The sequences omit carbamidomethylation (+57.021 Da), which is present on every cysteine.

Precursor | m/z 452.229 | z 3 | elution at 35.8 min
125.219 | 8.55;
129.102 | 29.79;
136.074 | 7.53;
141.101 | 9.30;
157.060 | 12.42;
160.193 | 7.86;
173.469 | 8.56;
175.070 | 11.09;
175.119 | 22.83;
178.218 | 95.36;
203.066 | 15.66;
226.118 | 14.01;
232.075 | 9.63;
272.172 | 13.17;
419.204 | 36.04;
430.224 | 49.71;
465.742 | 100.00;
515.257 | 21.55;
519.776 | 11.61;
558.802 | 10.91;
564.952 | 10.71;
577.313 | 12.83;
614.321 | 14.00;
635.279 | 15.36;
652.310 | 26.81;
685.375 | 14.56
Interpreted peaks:
- 175.070: a2
- 175.119: y1
- 203.066: b2
- 272.172: y2
- 515.257: y4
- 614.321: y5
- 652.310: b5-H2O
Plausible peptides: {"SDPQK[GG]AVDQPR": 0.99}
Modified residues: a diglycine remnant of ubiquitin on K5; Calculated monoisotopic mass: 1353.6637 Da; Cleavages seen: 5 of 10; From protein: Methyl-CpG-binding domain protein 3 (MBD3, O95983); Protein positions: 125-135; Residues the ladder does not order: S1-D2, P3-A6, D8-Q9

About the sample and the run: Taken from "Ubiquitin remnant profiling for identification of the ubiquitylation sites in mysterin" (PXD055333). The sample comes from Homo sapiens. Protease used: trypsin. MS instrument: Orbitrap Fusion Lumos | fragmentation: HCD.